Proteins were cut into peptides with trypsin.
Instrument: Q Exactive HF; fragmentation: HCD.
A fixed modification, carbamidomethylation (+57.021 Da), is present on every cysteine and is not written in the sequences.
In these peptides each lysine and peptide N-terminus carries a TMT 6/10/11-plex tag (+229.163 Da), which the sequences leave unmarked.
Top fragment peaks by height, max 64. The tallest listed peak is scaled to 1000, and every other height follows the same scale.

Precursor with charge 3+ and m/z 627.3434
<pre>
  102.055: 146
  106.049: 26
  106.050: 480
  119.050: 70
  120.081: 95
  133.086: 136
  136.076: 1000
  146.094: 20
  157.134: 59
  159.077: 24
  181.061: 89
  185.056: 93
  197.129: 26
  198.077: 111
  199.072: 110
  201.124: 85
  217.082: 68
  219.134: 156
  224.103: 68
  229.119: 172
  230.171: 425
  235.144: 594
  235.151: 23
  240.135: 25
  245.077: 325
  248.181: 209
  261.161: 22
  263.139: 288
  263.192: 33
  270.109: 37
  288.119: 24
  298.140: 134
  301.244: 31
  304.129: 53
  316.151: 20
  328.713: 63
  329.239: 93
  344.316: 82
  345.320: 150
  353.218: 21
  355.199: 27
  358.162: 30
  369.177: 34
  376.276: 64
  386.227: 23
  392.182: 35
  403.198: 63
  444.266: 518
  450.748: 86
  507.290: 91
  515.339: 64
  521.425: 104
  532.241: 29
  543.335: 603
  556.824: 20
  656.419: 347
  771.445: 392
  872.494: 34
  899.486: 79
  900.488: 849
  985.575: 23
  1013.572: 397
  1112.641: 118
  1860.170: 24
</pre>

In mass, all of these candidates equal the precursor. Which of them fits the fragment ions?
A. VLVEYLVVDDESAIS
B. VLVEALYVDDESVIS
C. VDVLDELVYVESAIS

Candidate C.

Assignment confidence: high
Peaks accounted for: 102.055 imm E | 106.050 y_1 | 136.076 imm Y | 159.077 int SA | 199.072 int ES-H2O | 201.124 y_2-H2O | 217.082 int ES | 219.134 y_2 | 229.119 int LD | 230.171 intact tag | 235.144 int VY-CO | 245.077 int DE | 263.139 int VY | 270.109 int ESA-H2O | 288.119 int ESA | 298.140 int VES-H2O | 301.244 a_1 | 316.151 int VES | 329.239 b_1 | 358.162 int LDE | 392.182 int YVE | 444.266 b_2 | 515.339 a_3 | 543.335 b_3 | 656.419 b_4 | 771.445 b_5 | 872.494 a_6 | 900.488 b_6 | 985.575 a_7 | 1013.572 b_7 | 1112.641 b_8